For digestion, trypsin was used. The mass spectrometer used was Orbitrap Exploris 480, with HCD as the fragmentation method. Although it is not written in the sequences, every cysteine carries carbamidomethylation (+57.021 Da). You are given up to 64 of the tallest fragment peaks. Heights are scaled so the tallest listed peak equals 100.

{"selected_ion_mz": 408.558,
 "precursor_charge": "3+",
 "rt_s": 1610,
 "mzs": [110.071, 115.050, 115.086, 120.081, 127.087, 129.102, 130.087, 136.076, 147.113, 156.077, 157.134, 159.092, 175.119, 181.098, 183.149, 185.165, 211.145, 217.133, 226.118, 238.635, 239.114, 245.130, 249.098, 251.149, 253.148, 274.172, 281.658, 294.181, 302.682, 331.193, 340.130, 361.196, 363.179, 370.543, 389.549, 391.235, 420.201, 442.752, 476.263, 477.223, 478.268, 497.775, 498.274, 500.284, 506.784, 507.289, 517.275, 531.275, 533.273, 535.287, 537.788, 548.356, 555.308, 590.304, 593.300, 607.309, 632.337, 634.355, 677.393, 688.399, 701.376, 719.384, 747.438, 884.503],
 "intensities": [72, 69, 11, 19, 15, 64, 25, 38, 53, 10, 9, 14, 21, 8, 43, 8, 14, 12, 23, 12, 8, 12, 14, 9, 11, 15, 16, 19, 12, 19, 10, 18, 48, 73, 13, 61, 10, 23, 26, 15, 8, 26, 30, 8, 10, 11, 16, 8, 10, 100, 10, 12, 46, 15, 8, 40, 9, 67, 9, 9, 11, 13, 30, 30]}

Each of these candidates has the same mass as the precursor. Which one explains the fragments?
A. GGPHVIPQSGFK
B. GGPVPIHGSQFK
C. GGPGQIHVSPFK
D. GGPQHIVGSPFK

Choice D (GGPQHIVGSPFK). In terms of matched b and y ions, the counts are 5 for A, 5 for B, 7 for C and 15 for D.

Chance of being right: 0.99
Peak identities:
110.071: imm H
115.050: b2
120.081: imm F
129.102: y1-18
130.087: y1-17
147.113: y1
217.133: internal PF-28
226.118: internal PQ
239.114: b5^2
245.130: internal PF
251.149: internal HI
294.181: y2
363.179: internal PQH
370.543: y10^3
389.549: y11^3
391.235: y3
420.201: internal GPQH
442.752: y8^2
476.263: internal PQHI
477.223: b5
478.268: y4
497.775: y9-18^2
498.274: y9-17^2
506.784: y9^2
507.289: y9^2+i
517.275: y5-18
535.287: y5
555.308: y10^2
590.304: b6
634.355: y6
747.438: y7
884.503: y8